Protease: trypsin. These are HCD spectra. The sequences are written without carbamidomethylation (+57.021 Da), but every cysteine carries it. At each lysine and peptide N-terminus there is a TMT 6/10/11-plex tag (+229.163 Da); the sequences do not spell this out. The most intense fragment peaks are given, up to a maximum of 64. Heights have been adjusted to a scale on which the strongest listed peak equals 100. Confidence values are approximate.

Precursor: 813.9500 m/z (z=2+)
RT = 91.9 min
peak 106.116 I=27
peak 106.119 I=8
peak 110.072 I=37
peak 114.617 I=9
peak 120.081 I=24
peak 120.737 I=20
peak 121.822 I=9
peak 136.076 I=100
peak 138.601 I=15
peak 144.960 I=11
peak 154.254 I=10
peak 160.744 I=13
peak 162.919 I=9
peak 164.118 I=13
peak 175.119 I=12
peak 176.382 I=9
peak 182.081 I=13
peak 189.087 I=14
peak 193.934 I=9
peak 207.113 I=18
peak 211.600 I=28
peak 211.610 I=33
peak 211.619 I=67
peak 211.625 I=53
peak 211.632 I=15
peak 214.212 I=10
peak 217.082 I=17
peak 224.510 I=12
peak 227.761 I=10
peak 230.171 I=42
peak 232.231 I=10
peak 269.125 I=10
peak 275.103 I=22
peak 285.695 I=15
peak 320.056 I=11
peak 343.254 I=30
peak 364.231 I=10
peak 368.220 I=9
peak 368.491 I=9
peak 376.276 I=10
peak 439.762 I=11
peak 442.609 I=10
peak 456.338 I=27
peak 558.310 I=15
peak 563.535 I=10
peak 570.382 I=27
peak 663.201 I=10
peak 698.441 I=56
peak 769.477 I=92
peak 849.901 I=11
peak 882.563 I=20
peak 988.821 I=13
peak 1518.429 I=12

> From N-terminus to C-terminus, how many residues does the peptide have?
The peptide is 12 residues long.

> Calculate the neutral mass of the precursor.
Take the m/z, subtract 1.00728, multiply what remains by 2, and you get 1625.885 Da.

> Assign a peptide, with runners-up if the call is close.
IINQALLSEYAY
Probability correct: 99%

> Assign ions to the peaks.
| m/z | ion |
|---|---|
| 136.076 | imm. Y |
| 182.081 | y1 |
| 230.171 | tag ion |
| 343.254 | b1 |
| 456.338 | b2 |
| 570.382 | b3 |
| 698.441 | b4 |
| 769.477 | b5 |
| 882.563 | b6 |

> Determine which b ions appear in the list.
b1, b2, b3, b4, b5 and b6.

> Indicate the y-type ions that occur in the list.
y1.